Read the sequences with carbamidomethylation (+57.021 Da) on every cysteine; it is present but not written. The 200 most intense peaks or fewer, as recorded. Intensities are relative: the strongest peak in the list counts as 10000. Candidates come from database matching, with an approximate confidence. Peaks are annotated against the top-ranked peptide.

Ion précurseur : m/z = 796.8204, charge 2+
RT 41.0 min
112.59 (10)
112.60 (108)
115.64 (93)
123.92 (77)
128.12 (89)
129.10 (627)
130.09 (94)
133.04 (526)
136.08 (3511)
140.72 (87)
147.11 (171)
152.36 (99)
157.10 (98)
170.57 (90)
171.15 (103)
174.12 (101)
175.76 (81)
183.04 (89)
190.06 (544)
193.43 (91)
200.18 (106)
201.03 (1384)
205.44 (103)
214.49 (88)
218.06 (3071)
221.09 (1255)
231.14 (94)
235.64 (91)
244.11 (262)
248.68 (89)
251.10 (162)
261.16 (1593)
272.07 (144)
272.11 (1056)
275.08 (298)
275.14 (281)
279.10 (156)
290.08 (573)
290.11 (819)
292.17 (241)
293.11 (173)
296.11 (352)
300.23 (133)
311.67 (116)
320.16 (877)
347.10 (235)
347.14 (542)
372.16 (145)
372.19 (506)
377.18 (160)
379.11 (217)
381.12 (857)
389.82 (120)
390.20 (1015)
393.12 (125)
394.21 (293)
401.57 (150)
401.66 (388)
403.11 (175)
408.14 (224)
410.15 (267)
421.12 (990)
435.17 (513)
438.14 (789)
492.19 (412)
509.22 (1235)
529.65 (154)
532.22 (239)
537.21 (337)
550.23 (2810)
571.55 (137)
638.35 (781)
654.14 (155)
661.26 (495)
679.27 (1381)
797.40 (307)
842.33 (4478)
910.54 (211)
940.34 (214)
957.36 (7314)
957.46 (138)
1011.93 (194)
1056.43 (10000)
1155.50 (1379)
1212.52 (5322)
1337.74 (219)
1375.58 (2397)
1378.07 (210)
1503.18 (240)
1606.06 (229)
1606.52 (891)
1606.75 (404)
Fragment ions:
- 147.11: y1 +K
- 261.16: y3 +GG
- 390.20: y4 +E
- 550.23: y5 +C
- 679.27: y6 +E
- 842.33: y7 +Y
- 957.36: y8 +D
- 1056.43: y9 +V
- 1155.50: y10 +V
- 1212.52: y11 +G
- 1375.58: y12 +Y
- 218.06: b2 +GC
- 381.12: b3 +Y
- 438.14: b4 +G
- 537.21: b5 +V
- 129.10: y1-18
- 130.09: y1-17
- 372.19: y4-18
- 532.22: y5-18
- 661.26: y6-18
- 940.34: y8-17
- 190.06: a2
- 410.15: a4
- 509.22: a5
- 157.10: internal-GV
- 221.09: internal-YG
- 251.10: internal-DY-28
- 272.07: internal-EC-18
- 279.10: internal-DY
- 290.08: internal-EC
- 293.11: internal-YE
- 320.16: internal-YGV
- 347.10: internal-CEG
- 408.14: internal-DYE
- 133.04: imm(C(cam))
- 136.08: imm(Y)
Top candidate: GCYGVVDYECEGGK
Confidence: almost certain, 99%
Modifications: only the fixed ones
Chemical formula: C66H97N17O25S2
Error: -1.3 ppm
Intensity explained: 78%
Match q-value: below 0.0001
Order not shown by the fragments: G1-C2

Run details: The sample is from Schistosoma mansoni. The sample: material: esophageal fragment of adult worm; time: adult, 45 days after mouse infection. Proteins were digested with trypsin. Recorded on Q Exactive HF.